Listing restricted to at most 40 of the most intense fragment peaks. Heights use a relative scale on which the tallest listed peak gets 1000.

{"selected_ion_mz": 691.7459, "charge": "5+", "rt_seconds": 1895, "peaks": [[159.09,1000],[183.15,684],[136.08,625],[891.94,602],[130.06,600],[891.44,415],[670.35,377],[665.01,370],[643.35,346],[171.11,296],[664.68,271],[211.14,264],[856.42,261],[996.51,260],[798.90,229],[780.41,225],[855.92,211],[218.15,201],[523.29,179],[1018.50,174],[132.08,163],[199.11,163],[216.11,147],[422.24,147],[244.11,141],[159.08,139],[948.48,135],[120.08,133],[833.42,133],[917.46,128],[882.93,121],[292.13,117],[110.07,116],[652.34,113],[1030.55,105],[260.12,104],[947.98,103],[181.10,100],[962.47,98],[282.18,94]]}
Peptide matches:
1. TPPAGVFYQGWSATPIANGSLGHDIHHPRGDAK (90%)
Modifications: none
Monoisotopic mass: 3453.6967 Da
Mass error: -1.0 ppm
Matched intensity: 91%
Neutral mass: 3453.693 Da
What each peak is:
mz,ion
110.07,immonium H
120.08,immonium F
136.08,immonium Y
159.08,int. SA
159.09,immonium W
171.11,a2
181.10,b2-H2O
183.15,int. PI-CO
199.11,b2
211.14,int. PI
216.11,int. GW-CO
218.15,y2
244.11,int. GW
260.12,int. SAT
282.18,int. PIA
292.13,int. YQ
422.24,int. PPAGV
523.29,b6
643.35,y6
652.34,b7-H2O
664.68,y19^3+
665.01,y19^3+ M+1
670.35,b7
780.41,y7
798.90,y15^2+
833.42,b8
855.92,y16^2+
856.42,y16^2+ M+1
882.93,y17-NH3^2+
891.44,y17^2+
891.94,y17^2+ M+1
917.46,y8
947.98,y18^2+
948.48,y18^2+ M+1
996.51,y19^2+
1018.50,b10
1030.55,y9

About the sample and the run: The protease here was trypsin. Data were collected with HCD fragmentation on Q Exactive.